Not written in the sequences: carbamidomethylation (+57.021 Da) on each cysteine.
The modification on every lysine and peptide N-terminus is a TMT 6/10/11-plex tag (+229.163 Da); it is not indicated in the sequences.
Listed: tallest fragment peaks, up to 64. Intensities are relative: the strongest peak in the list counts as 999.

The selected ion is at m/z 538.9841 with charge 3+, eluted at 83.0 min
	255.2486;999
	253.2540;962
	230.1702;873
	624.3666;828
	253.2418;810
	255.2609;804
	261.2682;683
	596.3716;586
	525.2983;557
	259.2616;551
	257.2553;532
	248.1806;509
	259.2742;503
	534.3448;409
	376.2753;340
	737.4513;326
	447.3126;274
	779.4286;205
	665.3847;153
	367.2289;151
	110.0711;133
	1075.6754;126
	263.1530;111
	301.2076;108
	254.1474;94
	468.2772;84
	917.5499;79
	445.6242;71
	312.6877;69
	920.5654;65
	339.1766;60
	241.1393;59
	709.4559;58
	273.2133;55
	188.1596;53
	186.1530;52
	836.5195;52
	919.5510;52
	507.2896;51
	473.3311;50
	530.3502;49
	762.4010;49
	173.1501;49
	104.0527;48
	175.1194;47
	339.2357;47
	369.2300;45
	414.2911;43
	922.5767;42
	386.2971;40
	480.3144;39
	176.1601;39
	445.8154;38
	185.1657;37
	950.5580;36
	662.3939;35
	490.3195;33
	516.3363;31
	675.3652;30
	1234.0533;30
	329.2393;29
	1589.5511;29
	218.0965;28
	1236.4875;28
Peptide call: HTGVLVNMSAK
ID confidence: 0.99
Theoretical neutral mass: 1613.9329 Da; Matched intensity: 42%
Peaks accounted for:
	255.2486;999 <n/a>
	253.2540;962 <n/a>
	230.1702;873 <cleaved tag>
	624.3666;828 <b4>
	253.2418;810 <n/a>
	255.2609;804 <n/a>
	261.2682;683 <n/a>
	596.3716;586 <a4>
	525.2983;557 <b3>
	259.2616;551 <n/a>
	257.2553;532 <n/a>
	248.1806;509 <n/a>
	259.2742;503 <n/a>
	534.3448;409 <y3>
	376.2753;340 <y1>
	737.4513;326 <b5>
	447.3126;274 <y2>
	779.4286;205 <y5>
	665.3847;153 <y4>
	367.2289;151 <b1>
	110.0711;133 <H immonium>
	1075.6754;126 <n/a>
	263.1530;111 <b3++>
	301.2076;108 <n/a>
	254.1474;94 <b3-H2O++>
	468.2772;84 <b2>
	917.5499;79 <n/a>
	445.6242;71 <n/a>
	312.6877;69 <b4++>
	920.5654;65 <n/a>
	339.1766;60 <n/a>
	241.1393;59 <n/a>
	709.4559;58 <a5>
	273.2133;55 <n/a>
	188.1596;53 <n/a>
	186.1530;52 <n/a>
	836.5195;52 <b6>
	919.5510;52 <n/a>
	507.2896;51 <b3-H2O>
	473.3311;50 <n/a>
	530.3502;49 <n/a>
	762.4010;49 <y5-NH3>
	173.1501;49 <n/a>
	104.0527;48 <M immonium>
	175.1194;47 <n/a>
	339.2357;47 <a1>
	369.2300;45 <b5++>
	414.2911;43 <n/a>
	922.5767;42 <n/a>
	386.2971;40 <n/a>
	480.3144;39 <n/a>
	176.1601;39 <n/a>
	445.8154;38 <n/a>
	185.1657;37 <n/a>
	950.5580;36 <b7>
	662.3939;35 <n/a>
	490.3195;33 <n/a>
	516.3363;31 <y3-H2O>
	675.3652;30 <n/a>
	1234.0533;30 <n/a>
	329.2393;29 <n/a>
	1589.5511;29 <n/a>
	218.0965;28 <n/a>
	1236.4875;28 <n/a>

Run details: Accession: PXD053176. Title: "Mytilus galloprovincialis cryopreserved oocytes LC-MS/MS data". The sample under study is from Mytilus galloprovincialis. Recorded for this sample: material: oocytes; multiplexed conditions: seawater control, DMSO 1.5 M, ethylene glycol 1.5 M, each cryoprotectant with flash freezing or monitored slow freezing; fraction: 7. The protease used was trypsin. Note that the instrument was LTQ Orbitrap Elite.